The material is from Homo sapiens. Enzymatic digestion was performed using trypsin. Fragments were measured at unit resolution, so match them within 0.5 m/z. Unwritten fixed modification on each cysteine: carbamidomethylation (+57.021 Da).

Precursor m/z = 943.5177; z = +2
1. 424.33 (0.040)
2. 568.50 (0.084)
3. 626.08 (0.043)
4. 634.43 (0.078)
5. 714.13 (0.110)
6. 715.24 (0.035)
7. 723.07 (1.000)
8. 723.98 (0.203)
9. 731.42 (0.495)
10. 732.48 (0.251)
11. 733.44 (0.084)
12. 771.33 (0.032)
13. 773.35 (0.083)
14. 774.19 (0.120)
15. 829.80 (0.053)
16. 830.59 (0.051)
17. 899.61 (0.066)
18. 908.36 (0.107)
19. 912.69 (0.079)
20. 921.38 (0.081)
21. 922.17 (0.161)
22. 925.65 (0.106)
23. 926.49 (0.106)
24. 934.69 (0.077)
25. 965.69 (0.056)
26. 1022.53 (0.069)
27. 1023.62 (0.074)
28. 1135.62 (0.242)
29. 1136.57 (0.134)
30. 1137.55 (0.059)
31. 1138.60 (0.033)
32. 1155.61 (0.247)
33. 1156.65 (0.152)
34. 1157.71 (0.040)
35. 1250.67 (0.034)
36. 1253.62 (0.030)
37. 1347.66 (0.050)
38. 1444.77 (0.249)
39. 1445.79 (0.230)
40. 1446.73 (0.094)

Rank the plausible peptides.
AGVLTPPDLGPHPPPPAPR [confident]

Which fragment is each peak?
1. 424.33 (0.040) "b5-H2O"
2. 568.50 (0.084) "y11²⁺"
3. 626.08 (0.043) "y12²⁺"
4. 634.43 (0.078) "y6"
5. 714.13 (0.110) "?"
6. 715.24 (0.035) "?"
7. 723.07 (1.000) "y14²⁺"
8. 723.98 (0.203) "?"
9. 731.42 (0.495) "y7"
10. 732.48 (0.251) "y7 iso1"
11. 733.44 (0.084) "?"
12. 771.33 (0.032) "?"
13. 773.35 (0.083) "y15²⁺"
14. 774.19 (0.120) "?"
15. 829.80 (0.053) "?"
16. 830.59 (0.051) "?"
17. 899.61 (0.066) "?"
18. 908.36 (0.107) "y18²⁺"
19. 912.69 (0.079) "?"
20. 921.38 (0.081) "b10"
21. 922.17 (0.161) "?"
22. 925.65 (0.106) "?"
23. 926.49 (0.106) "?"
24. 934.69 (0.077) "parent-H2O²⁺"
25. 965.69 (0.056) "?"
26. 1022.53 (0.069) "y10"
27. 1023.62 (0.074) "?"
28. 1135.62 (0.242) "y11"
29. 1136.57 (0.134) "y11 iso1"
30. 1137.55 (0.059) "?"
31. 1138.60 (0.033) "?"
32. 1155.61 (0.247) "b12"
33. 1156.65 (0.152) "b12 iso1"
34. 1157.71 (0.040) "?"
35. 1250.67 (0.034) "y12"
36. 1253.62 (0.030) "?"
37. 1347.66 (0.050) "y13"
38. 1444.77 (0.249) "y14"
39. 1445.79 (0.230) "y14 iso1"
40. 1446.73 (0.094) "?"

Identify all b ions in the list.
b10 and b12.

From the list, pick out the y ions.
y6, y7, y10, y11, y12, y13, y14, y15 and y18.

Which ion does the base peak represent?
The signal at m/z 723.07 corresponds to y14²⁺, namely the last 14 residues (PPDLGPHPPPPAPR), charge 2+.

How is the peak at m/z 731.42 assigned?
m/z 731.42 represents y7, namely the last 7 residues (PPPPAPR), charge 1+.